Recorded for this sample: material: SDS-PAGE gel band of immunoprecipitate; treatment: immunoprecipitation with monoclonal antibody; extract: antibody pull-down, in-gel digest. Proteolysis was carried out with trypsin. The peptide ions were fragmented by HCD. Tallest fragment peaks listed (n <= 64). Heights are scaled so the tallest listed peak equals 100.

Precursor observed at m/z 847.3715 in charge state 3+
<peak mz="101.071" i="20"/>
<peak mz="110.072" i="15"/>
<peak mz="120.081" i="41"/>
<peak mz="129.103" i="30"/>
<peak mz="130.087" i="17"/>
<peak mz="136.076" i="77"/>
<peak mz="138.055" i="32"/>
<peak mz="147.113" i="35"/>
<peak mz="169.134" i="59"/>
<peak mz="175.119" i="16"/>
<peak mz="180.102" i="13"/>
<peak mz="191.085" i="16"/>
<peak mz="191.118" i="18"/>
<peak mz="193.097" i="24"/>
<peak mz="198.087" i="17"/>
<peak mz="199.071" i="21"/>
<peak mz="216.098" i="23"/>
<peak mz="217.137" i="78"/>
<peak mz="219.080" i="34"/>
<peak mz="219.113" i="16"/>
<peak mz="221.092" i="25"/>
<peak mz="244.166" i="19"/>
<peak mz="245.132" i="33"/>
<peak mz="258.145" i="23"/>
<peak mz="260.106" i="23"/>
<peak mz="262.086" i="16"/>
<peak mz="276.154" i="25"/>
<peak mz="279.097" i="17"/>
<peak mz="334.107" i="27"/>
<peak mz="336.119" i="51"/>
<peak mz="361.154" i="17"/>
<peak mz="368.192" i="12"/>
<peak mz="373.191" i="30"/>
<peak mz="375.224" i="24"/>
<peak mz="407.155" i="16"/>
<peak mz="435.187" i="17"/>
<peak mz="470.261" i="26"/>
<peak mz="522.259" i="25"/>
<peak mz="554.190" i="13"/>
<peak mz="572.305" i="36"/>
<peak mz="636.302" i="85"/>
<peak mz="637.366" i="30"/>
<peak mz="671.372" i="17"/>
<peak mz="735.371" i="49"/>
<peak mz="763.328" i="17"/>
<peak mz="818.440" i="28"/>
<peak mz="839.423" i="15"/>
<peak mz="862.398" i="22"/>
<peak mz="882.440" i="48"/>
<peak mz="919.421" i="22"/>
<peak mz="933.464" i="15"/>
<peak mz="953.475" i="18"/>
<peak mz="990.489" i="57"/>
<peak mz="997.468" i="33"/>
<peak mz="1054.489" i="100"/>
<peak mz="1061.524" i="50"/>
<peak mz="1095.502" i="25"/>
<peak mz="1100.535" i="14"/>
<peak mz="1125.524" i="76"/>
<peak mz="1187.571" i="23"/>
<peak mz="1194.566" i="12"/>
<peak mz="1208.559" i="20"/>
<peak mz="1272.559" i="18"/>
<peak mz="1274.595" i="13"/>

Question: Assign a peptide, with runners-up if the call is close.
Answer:
- IMQSSSEVGYDAM[Oxidation]AGDFVNM[Oxidation]VEK (very high, 99%)

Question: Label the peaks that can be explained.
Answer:
| m/z | ion |
|---|---|
| 1054.489 | y9 |
| 636.302 | y5 |
| 217.137 | a2 |
| 136.076 | immonium Y |
| 1125.524 | y10 |
| 990.489 | y9-CH4SO |
| 336.119 | GYD internal |
| 1061.524 | y10-CH4SO |
| 735.371 | y6 |
| 882.440 | y7 |
| 120.081 | immonium F |
| 572.305 | y5-CH4SO |
| 147.113 | y1 |
| 219.080 | AM[Oxidation] internal |
| 245.132 | b2 |
| 997.468 | y8 |
| 373.191 | b3 |
| 129.103 | y1-H2O |
| 818.440 | y7-CH4SO |
| 334.107 | DAM[Oxidation] internal |
| 522.259 | y4 |
| 221.092 | GY internal |
| 276.154 | y2 |
| 375.224 | y3 |
| 193.097 | GY-CO internal |
| 258.145 | y2-H2O |
| 260.106 | MQ internal |
| 216.098 | QS internal |
| 862.398 | b8 |
| 919.421 | b9 |
| 101.071 | immonium Q |
| 1208.559 | y11-CH4SO |
| 1272.559 | y11 |
| 130.087 | y1-NH3 |
| 361.154 | VNM[Oxidation] internal |
| 198.087 | QS-H2O internal |
| 763.328 | b7 |
| 671.372 | y6-CH4SO |
| 435.187 | VGYD internal |
| 279.097 | YD internal |
| 407.155 | GYDA internal |
| 191.085 | AM[Oxidation]-CO internal |
| 262.086 | NM[Oxidation] internal |
| 933.464 | y8-CH4SO |
| 368.192 | y6^2+ |

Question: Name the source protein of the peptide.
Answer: 60 kDa heat shock protein, mitochondrial (HSPD1, P10809, Homo sapiens), residues 494 to 516.

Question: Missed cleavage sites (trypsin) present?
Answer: No, none.